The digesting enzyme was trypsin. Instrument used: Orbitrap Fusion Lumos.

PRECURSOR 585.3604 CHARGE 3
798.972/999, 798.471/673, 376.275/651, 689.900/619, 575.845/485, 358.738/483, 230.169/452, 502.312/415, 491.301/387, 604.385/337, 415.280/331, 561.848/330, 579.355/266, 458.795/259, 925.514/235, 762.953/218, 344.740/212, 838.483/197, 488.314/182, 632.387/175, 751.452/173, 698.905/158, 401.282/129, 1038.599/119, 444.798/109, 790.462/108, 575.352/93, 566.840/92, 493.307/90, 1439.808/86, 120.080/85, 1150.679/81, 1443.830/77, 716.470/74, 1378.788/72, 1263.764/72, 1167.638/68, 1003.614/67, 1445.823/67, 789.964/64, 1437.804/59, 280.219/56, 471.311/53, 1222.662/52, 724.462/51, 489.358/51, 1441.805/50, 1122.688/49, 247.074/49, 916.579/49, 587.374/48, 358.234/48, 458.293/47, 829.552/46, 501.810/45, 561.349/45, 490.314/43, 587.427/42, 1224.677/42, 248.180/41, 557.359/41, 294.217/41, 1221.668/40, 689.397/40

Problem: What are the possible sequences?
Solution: (+229.16)-K(+229.16)ELSSFIDK(+229.16) (confident)

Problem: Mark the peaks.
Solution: immonium F at 120.080, whole tag at 230.169, b1²⁺ at 294.217, b2²⁺ at 358.738, y1 at 376.275, b3²⁺ at 415.280, b4²⁺ at 458.795, y2 at 491.301, b5-H2O²⁺ at 493.307, b5²⁺ at 502.312, b6-H2O²⁺ at 566.840, b6²⁺ at 575.845, parent-H2O³⁺ at 579.355, b1 at 587.427, y3 at 604.385, b7²⁺ at 632.387, b8²⁺ at 689.900, b2 at 716.470, y4 at 751.452, b3 at 829.552, y5 at 838.483, b4 at 916.579, y6 at 925.514, b5 at 1003.614, y7 at 1038.599, a6 at 1122.688, b6 at 1150.679, y8 at 1167.638, b7 at 1263.764, b8 at 1378.788

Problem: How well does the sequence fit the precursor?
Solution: Theory gives m/z 585.3604; the error is then 0.0 ppm.

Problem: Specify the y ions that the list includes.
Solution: y1, y2, y3, y4, y5, y6, y7 and y8.

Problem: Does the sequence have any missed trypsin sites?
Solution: 1 altogether: after K1.